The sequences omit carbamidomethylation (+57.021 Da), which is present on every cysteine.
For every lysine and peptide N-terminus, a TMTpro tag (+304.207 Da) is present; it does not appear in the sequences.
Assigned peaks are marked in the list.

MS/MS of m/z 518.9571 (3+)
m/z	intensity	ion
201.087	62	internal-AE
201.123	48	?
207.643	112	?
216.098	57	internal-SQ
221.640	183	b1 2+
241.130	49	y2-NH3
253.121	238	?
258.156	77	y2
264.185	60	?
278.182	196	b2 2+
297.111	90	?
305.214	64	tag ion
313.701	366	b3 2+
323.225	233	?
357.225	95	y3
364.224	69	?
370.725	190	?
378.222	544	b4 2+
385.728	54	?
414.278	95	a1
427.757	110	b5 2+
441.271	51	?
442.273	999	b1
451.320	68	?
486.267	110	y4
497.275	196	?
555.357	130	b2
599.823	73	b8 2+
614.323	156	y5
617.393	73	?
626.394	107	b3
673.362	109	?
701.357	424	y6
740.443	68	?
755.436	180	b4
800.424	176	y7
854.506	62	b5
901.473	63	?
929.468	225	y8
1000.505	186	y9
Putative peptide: HIAEVSQEVT[-18.0106]R
Confidence: strong
Modifications: dehydration on T10
Molecular formula: C61[13C]7H112N18[15N]2O21
Theoretical neutral mass: 1553.8486 Da
Intensity explained: 73%
Bonds covered: 9 of 10
From protein: Syntaxin-binding protein 1 (Stxbp1, O08599)
Protein's organism: Mus musculus
Residues the ladder does not order: T10-R11

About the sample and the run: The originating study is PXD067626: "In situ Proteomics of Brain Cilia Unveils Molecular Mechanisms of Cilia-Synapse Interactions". Organism of origin: Mus musculus. Recorded for this sample: extract: streptavidin-enriched biotinylated proteins; fraction: fraction 4. The digest was prepared with trypsin. Fragmentation type: HCD.